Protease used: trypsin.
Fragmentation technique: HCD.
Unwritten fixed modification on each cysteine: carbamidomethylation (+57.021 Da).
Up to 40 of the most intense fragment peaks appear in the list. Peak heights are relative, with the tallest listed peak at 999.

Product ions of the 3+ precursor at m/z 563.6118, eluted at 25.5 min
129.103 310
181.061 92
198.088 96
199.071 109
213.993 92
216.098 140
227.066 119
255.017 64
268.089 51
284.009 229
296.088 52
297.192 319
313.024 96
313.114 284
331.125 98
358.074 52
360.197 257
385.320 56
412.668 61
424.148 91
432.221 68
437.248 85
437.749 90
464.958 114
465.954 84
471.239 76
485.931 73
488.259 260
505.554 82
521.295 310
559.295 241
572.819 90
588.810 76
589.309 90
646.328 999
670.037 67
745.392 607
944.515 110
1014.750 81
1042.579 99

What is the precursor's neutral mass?
1687.814 Da [(m/z − 1.00728) × 3].

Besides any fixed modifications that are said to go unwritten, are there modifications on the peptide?
Negative.

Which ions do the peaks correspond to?
y3 +GQR at 360.20, y4 +Q at 488.26, y5 +A at 559.30, y6 +S at 646.33, y7 +V at 745.39, y8(2+) +K at 437.25, y9 +A at 944.52, y10(2+) +P at 521.30, y4-NH3 at 471.24, b2-H2O at 227.07, SQ-H2O internal at 198.09, SQ internal at 216.10, PAK internal at 297.19, DSQ-H2O internal at 313.11, DSQ internal at 331.13, y8(2+) M+1 at 437.75

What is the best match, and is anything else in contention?
1. EDSQSTPAKVSAQGQR (prob. 99%)

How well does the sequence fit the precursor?
Calculated m/z 563.6115 implies an error of +0.6 ppm.